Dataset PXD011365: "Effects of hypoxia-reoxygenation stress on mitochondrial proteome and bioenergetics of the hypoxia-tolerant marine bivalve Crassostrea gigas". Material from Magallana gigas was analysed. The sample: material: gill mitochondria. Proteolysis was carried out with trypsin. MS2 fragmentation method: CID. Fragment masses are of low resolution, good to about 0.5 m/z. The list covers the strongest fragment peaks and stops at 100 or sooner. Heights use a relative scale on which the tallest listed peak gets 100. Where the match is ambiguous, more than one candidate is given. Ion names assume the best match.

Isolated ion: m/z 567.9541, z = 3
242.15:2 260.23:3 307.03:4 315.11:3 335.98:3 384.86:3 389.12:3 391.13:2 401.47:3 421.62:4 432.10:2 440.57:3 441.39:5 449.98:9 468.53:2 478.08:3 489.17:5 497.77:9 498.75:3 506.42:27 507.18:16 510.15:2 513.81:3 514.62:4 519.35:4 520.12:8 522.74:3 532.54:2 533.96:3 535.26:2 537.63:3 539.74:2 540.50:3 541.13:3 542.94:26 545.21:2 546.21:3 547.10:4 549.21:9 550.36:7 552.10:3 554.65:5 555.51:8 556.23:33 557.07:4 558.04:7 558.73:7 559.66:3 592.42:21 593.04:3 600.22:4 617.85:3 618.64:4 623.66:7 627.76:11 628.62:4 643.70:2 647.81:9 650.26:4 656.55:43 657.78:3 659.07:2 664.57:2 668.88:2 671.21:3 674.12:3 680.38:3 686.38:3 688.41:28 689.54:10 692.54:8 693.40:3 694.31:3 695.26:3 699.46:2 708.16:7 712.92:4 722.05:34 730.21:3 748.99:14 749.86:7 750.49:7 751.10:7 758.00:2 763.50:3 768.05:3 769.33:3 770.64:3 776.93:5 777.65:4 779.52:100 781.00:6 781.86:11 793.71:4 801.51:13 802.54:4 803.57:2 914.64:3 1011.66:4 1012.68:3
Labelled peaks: 391.13 [b4]; 542.94 [y9 2+]; 549.21 [y14 3+]; 592.42 [y10 2+]; 656.55 [y11 2+]; 722.05 [y12 2+]; 763.50 [y6]; 779.52 [y13 2+]
Top candidate: GSDMQVGTYVEKLFK
Certainty: 99%
Error: -2.3 ppm | Intensity explained: 33% | Backbone bonds with an ion: 7 of 14 | Precursor neutral mass: 1700.840 Da | Residues the ladder does not order: G7-Y9, V10-K15